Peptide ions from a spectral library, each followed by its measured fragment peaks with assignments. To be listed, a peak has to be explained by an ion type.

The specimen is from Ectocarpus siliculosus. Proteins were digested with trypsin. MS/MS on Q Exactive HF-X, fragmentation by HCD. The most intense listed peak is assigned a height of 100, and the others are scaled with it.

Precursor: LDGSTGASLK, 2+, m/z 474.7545
74.061; 5 imm. T
84.082; 22 imm. K-NH3
86.097; 100 imm. L/I
129.103; 38 y1-H2O
130.087; 15 y1-NH3
131.082; 3 internal TG-CO
147.113; 45 y1
159.077; 4 internal TG
201.124; 34 a2
216.099; 86 internal GAS
229.119; 41 b2
242.189; 7 y2-H2O
260.198; 50 y2
286.144; 3 b3
329.183; 19 internal GASL
347.232; 7 y3
457.284; 7 y5-H2O
458.263; 9 y5-NH3
576.339; 9 y6
663.374; 3 y7
720.391; 26 y8
835.419; 17 y9
Probability correct: 99%

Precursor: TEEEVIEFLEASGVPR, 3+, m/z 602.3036
159.077; 6 internal AS
173.093; 5 internal EA-CO
175.120; 22 y1
197.129; 5 internal VP
201.088; 6 internal EA
203.103; 27 a2
215.139; 23 internal IE-CO
231.096; 23 b2
233.165; 15 internal FL-CO
241.082; 6 internal EE-H2O
243.135; 27 internal IE
255.145; 30 y2-NH3
259.092; 11 internal EE
261.160; 8 internal FL
272.172; 47 y2
371.240; 10 y3
388.137; 6 internal EEE
390.205; 11 internal IEF
428.263; 63 y4
471.174; 7 b4-H2O
489.180; 19 b4
515.295; 92 y5
560.259; 6 a5
568.320; 6 y6-H2O
570.242; 11 b5-H2O
586.332; 100 y6
588.250; 26 b5
697.366; 16 y7-H2O
698.359; 6 y7-NH3
701.337; 16 b6
715.374; 100 y7
812.367; 9 b7-H2O
828.461; 22 y8
830.377; 27 b7
975.519; 12 y9
977.441; 20 b8
1104.549; 6 y10
Probability correct: 99%